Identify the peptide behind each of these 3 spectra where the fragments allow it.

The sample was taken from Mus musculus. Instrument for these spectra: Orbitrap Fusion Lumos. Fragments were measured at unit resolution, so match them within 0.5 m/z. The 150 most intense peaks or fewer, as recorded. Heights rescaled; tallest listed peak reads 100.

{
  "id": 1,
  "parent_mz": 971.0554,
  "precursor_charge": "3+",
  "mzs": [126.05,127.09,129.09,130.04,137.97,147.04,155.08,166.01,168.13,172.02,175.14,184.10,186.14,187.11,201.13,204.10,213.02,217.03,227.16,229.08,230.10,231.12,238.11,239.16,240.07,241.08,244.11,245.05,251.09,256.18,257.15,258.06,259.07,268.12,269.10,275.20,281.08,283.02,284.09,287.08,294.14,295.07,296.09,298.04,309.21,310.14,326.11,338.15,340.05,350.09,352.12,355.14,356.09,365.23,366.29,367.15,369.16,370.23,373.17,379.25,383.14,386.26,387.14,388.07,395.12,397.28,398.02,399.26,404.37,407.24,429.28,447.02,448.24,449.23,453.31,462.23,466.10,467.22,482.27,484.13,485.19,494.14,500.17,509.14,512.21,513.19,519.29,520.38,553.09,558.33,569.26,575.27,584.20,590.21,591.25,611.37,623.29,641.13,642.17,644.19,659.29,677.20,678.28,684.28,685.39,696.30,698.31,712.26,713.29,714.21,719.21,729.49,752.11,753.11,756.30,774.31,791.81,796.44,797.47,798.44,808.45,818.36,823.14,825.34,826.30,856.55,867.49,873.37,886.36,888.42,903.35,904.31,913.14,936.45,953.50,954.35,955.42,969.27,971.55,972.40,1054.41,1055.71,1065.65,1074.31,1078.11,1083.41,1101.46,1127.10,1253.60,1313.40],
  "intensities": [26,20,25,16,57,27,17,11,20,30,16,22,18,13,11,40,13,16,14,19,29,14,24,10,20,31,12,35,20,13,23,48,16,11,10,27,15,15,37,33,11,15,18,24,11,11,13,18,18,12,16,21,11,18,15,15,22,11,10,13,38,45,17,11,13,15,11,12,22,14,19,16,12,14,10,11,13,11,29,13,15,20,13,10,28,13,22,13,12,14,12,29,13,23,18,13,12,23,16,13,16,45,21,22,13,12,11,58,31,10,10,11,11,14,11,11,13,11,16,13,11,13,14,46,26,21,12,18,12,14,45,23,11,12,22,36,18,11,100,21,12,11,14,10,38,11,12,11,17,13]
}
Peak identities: y1 = 147.04, y2 = 275.20, y4 = 519.29, y5 = 590.21, y6 = 677.20, y8 = 903.35, y19++ = 1127.10, y22++ = 1313.40, b3 = 172.02, b4 = 229.08, b9 = 756.30, y1-H2O = 129.09, y2-H2O = 257.15, y8-NH3 = 886.36, y10-H3PO4 = 1101.46, b8-H2O = 641.13, y2-NH3 or a5 = 258.06, y6-H2O or b8 = 659.29, y19-H3PO4++ or y18++ = 1078.11, y6 isotope = 678.28, y8 isotope = 904.31
ID: GGGGGDEEPGEYQHIQTES(+79.97)PESADEQK
Probability correct: 85%
Not ruled out: GGGGGDEEPGEYQHIQT(+79.97)ESPESADEQK 10%
Too few site-determining ions to place the modification firmly.
Molecular formula: C115H172N33O54P
Calculated monoisotopic mass: 2910.1465 Da
Explained intensity: 18%
Protein's organism: Mus musculus
Observed mass: 2910.144 Da

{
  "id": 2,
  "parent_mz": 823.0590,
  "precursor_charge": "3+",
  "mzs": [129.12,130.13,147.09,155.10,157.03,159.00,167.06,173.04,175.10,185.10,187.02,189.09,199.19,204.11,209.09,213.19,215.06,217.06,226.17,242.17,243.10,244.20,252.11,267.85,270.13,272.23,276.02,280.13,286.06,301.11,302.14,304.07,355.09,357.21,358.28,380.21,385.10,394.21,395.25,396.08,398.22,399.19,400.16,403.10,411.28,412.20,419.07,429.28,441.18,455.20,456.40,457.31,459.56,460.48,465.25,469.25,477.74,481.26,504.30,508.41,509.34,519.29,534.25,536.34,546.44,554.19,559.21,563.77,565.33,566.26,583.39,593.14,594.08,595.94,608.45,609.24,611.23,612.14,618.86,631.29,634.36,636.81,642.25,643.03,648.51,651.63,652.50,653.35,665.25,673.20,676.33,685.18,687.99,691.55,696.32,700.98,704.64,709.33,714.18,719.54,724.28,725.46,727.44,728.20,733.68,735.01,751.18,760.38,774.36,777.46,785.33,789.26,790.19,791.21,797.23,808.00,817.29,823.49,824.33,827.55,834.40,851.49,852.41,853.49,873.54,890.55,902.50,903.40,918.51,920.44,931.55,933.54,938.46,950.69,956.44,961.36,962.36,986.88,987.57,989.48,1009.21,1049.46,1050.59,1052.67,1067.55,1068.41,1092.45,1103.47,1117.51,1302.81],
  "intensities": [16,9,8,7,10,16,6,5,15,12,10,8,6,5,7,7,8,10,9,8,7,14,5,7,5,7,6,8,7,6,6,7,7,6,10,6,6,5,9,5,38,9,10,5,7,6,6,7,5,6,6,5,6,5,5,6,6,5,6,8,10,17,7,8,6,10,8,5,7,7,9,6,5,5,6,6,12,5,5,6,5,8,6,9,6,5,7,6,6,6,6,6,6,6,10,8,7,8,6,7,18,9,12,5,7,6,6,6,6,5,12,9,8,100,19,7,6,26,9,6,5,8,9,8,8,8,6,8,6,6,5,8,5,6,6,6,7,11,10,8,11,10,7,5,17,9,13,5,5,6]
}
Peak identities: y1 = 147.09, y2 = 244.20, y3 = 301.11, y4 = 398.22, y5 = 565.33, y7 = 789.26, y7++ = 395.25, y8 = 902.50, y9 = 989.48, y13++ = 700.98, b2 = 217.06, b3 = 304.07, b6 = 611.23, b7 = 724.28, b8 = 852.41, b10 = 1067.55, y1-H2O = 129.12, y2-H2O = 226.17, y6-H3PO4 = 554.19, b10-H2O = 1049.46, a2 = 189.09, a7 = 696.32, y4 isotope = 399.19, b6 isotope = 612.14, b7 isotope = 725.46, b10-H2O isotope = 1050.59, b10 isotope = 1068.41
ID: SESVAHLQSQPSLNSIHSS(+79.97)PGPK
Probability correct: 80%
Not ruled out: SESVAHLQSQPSLNSIHS(+79.97)SPGPK 15%
Too few site-determining ions to place the modification firmly.
Protein's organism: Mus musculus
Observed mass: 2466.155 Da

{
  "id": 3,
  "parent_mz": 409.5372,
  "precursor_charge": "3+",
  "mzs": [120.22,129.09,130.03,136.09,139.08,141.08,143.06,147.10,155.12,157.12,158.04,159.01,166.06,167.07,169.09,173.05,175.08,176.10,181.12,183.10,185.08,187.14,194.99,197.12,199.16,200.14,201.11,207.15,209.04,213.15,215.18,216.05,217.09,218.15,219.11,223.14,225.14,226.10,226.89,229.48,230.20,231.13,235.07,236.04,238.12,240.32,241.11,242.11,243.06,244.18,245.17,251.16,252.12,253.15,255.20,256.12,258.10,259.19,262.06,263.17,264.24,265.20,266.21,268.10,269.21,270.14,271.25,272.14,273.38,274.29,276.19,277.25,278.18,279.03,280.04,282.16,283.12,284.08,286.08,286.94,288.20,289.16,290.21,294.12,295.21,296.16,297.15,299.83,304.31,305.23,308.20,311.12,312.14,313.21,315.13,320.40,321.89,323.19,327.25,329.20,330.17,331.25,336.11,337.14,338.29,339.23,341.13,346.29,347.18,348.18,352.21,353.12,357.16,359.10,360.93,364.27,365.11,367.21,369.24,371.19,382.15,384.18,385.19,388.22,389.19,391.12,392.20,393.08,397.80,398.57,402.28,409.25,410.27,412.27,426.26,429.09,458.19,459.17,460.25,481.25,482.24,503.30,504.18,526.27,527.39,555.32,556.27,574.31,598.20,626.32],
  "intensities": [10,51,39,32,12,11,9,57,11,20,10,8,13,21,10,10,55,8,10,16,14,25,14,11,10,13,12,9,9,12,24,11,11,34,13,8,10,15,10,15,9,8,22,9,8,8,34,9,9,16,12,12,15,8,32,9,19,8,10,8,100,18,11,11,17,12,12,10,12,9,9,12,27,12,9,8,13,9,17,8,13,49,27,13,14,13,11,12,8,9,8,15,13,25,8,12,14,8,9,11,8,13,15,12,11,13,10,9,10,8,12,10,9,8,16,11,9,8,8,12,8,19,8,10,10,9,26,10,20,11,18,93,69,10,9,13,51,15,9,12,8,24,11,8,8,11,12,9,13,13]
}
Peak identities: y1 = 147.10, y2 = 218.15, y3 = 289.16, y4 = 402.28, y5 = 503.30, y6 = 574.31, b2 = 258.10, y1-H2O = 129.09, b2-NH3 = 241.11, b4-H3PO4 = 458.19, b4-H3PO4 isotope = 459.17, y5 isotope = 504.18
ID: TRMS(+79.97)PATIAAK
Probability correct: 85%
Not ruled out: T(+79.97)RMSPATIAAK 15%
Too few site-determining ions to place the modification firmly.
Molecular formula: C48H88N15O18PS
Calculated monoisotopic mass: 1225.5890 Da
Explained intensity: 16%
Protein's organism: Mus musculus
Observed mass: 1225.590 Da